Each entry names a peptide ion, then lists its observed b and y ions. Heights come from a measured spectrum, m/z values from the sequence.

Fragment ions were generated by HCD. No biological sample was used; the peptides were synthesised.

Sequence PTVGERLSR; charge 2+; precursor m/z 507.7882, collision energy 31
-----
175.119 100 = y1
199.108 59 = b2
262.151 9 = y2
266.172 9 = y4++
359.204 9 = y6++
375.235 12 = y3
408.738 25 = y7++
459.262 35 = y8++
484.240 8 = b5
531.336 34 = y4
640.341 12 = b6
717.400 7 = y6
840.457 59 = b8
917.516 10 = y8
-----

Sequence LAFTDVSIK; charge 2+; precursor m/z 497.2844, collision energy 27
-----
147.113 2 = y1
185.128 40 = b2
260.197 2 = y2
332.197 3 = b3
347.229 5 = y3
405.224 16 = y7++
433.245 1 = b4
440.742 1 = y8++
446.297 7 = y4
548.271 1 = b5
561.324 12 = y5
662.372 32 = y6
734.372 1 = b7
809.440 100 = y7
880.477 38 = y8
-----

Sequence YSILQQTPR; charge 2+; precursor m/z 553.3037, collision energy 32
-----
175.119 6 = y1
251.103 26 = b2
272.172 16 = y2
315.172 2 = y5++
364.187 9 = b3
371.714 8 = y6++
373.219 12 = y3
428.256 2 = y7++
471.772 1 = y8++
477.271 2 = b4
501.278 31 = y4
605.329 1 = b5
629.337 73 = y5
733.388 1 = b6
742.421 100 = y6
834.436 1 = b7
855.505 31 = y7
942.537 24 = y8
-----

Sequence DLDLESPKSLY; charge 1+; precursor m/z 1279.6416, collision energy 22
-----
344.145 2 = b3
457.229 2 = b4
510.292 1 = y4
586.272 3 = b5
607.345 70 = y5
673.304 10 = b6
694.377 35 = y6
770.357 2 = b7
823.420 9 = y7
898.452 11 = b8
936.504 23 = y8
985.484 35 = b9
1051.531 7 = y9
1098.568 100 = b10
1164.615 11 = y10
-----

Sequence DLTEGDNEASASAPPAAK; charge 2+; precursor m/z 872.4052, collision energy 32
-----
147.113 4 = y1
218.150 4 = y2
229.118 14 = b2
289.187 3 = y3
330.166 7 = b3
386.240 13 = y4
483.293 100 = y5
516.230 3 = b5
554.330 14 = y6
641.362 13 = y7
712.399 10 = y8
799.431 18 = y9
870.468 19 = y10
874.342 4 = b8
945.380 2 = b9
999.511 6 = y11
1113.553 3 = y12
1285.602 10 = y14
1414.645 4 = y15
-----

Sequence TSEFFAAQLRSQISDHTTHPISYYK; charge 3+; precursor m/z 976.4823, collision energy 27
-----
189.087 18 = b2
310.176 18 = y2
318.130 20 = b3
623.814 31 = y10++
770.408 56 = y6
907.467 34 = y7
909.942 41 = b16++
960.466 27 = b17++
966.982 31 = y16++
1023.524 69 = y17++
1079.519 53 = b19++
1087.553 33 = y18++
1123.072 58 = y19++
1158.590 83 = y20++
1184.588 33 = b21++
1232.124 100 = y21++
1309.635 35 = b23++
1681.818 23 = b15
-----